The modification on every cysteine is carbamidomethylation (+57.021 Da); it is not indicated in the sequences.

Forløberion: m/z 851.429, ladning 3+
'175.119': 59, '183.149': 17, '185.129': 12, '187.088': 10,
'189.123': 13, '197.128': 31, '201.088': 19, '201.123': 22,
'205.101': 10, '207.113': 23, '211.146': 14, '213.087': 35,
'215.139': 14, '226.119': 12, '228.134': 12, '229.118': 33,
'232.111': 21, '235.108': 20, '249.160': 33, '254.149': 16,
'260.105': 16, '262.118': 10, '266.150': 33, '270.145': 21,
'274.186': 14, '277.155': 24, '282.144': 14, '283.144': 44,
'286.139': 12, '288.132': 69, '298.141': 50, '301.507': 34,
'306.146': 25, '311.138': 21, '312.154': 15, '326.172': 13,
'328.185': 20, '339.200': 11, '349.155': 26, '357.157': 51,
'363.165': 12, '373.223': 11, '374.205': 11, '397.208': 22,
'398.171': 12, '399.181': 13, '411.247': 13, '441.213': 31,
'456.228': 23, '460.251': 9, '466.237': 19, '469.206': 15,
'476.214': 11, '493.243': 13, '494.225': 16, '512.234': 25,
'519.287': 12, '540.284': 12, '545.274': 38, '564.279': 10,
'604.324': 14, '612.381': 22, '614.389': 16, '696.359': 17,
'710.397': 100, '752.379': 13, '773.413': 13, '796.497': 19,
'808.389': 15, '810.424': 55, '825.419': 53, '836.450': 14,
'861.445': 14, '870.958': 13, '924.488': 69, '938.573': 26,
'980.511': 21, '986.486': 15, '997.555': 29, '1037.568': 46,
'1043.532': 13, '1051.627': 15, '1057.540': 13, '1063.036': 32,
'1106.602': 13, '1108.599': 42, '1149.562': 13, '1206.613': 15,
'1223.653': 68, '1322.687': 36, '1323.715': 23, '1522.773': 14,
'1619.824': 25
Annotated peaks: 175.119 (y1), 270.145 (internal TPA), 274.186 (y2), 286.139 (internal STP), 288.132 (b3-H2O), 306.146 (b3), 328.185 (internal LVD), 397.208 (internal PAEV), 398.171 (internal SFY), 411.247 (y3), 441.213 (a4), 469.206 (b4), 512.234 (internal PAEVD), 519.287 (y9 2+), 540.284 (y4), 564.279 (b5-H2O), 710.397 (y6), 808.389 (y7-NH3), 810.424 (y15 2+), 825.419 (y7), 924.488 (y8), 1037.568 (y9), 1108.599 (y10), 1206.613 (y11-NH3), 1223.653 (y11), 1322.687 (y12), 1522.773 (y14), 1619.824 (y15)
First choice: ASFYLYSTPAEVDALVDGLEHVR
Match confidence: 0.99
Modified residues: none | Molecular formula: C116H174N28O37 | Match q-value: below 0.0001 | From protein: cysteine desulfurase (OGH68_08305, A0ABY6I685) | Location: 392-414

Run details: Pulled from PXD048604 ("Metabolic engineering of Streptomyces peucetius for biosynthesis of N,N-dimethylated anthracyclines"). Taxon: Streptomyces peucetius subsp. caesius. Cleaved with trypsin. The fragmentation method was HCD, and the measurements were made on Q Exactive HF.